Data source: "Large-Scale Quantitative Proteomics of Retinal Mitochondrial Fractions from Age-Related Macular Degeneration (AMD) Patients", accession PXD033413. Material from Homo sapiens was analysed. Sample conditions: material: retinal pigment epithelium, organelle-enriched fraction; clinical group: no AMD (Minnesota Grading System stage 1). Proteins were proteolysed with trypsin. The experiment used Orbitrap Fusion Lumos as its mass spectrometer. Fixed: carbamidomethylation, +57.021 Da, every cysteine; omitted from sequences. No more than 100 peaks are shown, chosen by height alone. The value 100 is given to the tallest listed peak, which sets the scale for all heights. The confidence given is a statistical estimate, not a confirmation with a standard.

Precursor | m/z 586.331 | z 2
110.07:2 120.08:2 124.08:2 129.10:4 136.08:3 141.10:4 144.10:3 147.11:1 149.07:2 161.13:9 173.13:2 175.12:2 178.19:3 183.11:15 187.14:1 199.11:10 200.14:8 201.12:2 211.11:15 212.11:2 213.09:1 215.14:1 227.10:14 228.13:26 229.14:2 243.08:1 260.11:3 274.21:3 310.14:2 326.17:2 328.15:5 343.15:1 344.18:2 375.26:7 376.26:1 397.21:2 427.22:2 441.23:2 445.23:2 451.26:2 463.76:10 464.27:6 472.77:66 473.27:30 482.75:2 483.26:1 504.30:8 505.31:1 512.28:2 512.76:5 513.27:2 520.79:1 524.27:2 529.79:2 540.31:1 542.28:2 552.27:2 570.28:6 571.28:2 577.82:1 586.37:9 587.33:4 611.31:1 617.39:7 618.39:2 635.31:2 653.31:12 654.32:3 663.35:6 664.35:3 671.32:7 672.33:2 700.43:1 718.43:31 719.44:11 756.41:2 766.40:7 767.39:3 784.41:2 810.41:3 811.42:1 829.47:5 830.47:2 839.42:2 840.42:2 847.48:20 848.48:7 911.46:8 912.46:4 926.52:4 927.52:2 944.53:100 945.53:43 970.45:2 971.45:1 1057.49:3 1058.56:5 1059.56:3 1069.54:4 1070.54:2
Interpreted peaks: 161.13 y1; 274.21 y2; 375.26 y3; 504.30 y4; 617.39 y5; 718.43 y6; 847.48 y7; 944.53 y8; 472.77 y8^2; 529.79 y9^2; 228.13 b2; 144.10 y1-NH3; 700.43 y6-H2O; 829.47 y7-H2O; 926.52 y8-H2O; 463.76 y8-H2O^2; 520.79 y9-H2O^2; 211.11 b2-NH3; 200.14 a2; 577.82 precursor-NH3^2; 187.14 TL-CO internal; 199.11 PE-CO internal; 215.14 TL internal; 227.10 PE internal; 310.14 PET-H2O internal; 326.17 ETL-H2O internal; 328.15 PET internal; 344.18 ETL internal; 441.23 PETL internal; 445.23 TLET internal; 570.28 PETLE internal; 671.32 PETLET internal; 229.14 b2+i; 376.26 y3+i; 464.27 y8-H2O^2+i; 473.27 y8^2+i; 505.31 y4+i; 571.28 PETLE internal+i; 618.39 y5+i; 672.33 PETLET internal+i; 719.44 y6+i; 830.47 y7-H2O+i; 848.48 y7+i; 927.52 y8-H2O+i; 945.53 y8+i
Interpretation: INPETLETIK(me) [uncertain]
Measured neutral mass: 1170.647 Da